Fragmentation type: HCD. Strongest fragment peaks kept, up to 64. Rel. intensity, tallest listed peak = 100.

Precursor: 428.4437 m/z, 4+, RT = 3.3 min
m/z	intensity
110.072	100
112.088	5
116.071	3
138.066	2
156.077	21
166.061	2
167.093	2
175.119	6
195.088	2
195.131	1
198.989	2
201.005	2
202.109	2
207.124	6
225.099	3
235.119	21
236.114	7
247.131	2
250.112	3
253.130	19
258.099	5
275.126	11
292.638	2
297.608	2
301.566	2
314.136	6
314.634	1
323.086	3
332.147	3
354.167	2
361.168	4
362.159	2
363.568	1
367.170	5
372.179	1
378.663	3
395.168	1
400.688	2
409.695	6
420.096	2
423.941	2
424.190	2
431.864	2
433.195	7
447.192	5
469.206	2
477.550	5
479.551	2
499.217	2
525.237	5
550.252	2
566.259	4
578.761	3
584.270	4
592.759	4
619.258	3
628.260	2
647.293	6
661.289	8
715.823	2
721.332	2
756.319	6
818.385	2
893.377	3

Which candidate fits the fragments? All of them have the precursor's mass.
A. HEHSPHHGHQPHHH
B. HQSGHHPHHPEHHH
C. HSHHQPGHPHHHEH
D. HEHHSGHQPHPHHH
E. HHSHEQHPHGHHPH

HHSHEQHPHGHHPH, candidate E. Looking at matched b and y ions, we get 3 for A, 2 for B, 7 for C, 5 for D and 23 for E.

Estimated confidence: 0.99
Peaks accounted for:
imm H 110.072
b2++ 138.066
y1 156.077
int HG-CO 167.093
int HG 195.088
int HS 225.099
y2-H2O 235.119
a2 247.131
b4++ 250.112
y2 253.130
b2 275.126
y5++ 292.638
b5++ 314.634
int HGH 332.147
y6++ 361.168
b3 362.159
y3-H2O 372.179
b6++ 378.663
int HEQ 395.168
y7++ 409.695
p-H2O++++ 423.941
p-NH3++++ 424.190
b7++ 447.192
int HGHH 469.206
y12+++ 479.551
b4 499.217
y13+++ 525.237
int PHGHH 566.259
y5 584.270
b10++ 592.759
b5 628.260
b11++ 661.289
y6 721.332
b6 756.319
y7 818.385
b7 893.377